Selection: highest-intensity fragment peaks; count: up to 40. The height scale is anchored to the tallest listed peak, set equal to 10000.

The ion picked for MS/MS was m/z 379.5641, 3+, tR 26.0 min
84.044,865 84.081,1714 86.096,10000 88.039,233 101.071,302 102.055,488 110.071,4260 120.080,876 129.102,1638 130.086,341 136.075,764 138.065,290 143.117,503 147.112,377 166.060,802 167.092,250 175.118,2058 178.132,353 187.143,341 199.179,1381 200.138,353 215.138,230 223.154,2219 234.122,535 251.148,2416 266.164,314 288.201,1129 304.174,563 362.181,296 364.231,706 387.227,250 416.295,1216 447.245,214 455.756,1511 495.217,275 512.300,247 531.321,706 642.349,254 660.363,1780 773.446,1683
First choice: LLHIEDKLR
Confidence: confident
Next best: n/a
Matched intensity: 82% | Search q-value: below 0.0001 | Observed mass: 1135.670 Da
Peaks accounted for: 86.096 -> Imm-L/I | 110.071 -> Imm-H | 251.148 -> int(LH) | 223.154 -> int(LH-CO) | 175.118 -> y(1) | 660.363 -> y(5) | 84.081 -> Imm-K-NH3 | 773.446 -> y(6) | 455.756 -> y(7) 2+ | 199.179 -> a(2) | 416.295 -> y(3) | 288.201 -> y(2) | 84.044 -> Imm-E-H2O | 364.231 -> b(3) | 531.321 -> y(4) | 304.174 -> y(7) 3+ | 102.055 -> Imm-E | 200.138 -> y(3)-NH3 2+ | 266.164 -> y(4) 2+ | 495.217 -> int(HIED) | 642.349 -> y(5)-H2O | 387.227 -> y(6) 2+ | 512.300 -> y(8) 2+ | 88.039 -> Imm-D | 447.245 -> y(7)-NH3 2+

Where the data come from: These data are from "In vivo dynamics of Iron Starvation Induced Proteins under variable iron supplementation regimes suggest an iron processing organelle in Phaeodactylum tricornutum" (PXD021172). In terms of species, the sample is from Phaeodactylum tricornutum. Recorded for this sample: material: cells. Digestion enzyme: trypsin. The instrument in this experiment was Q Exactive Plus.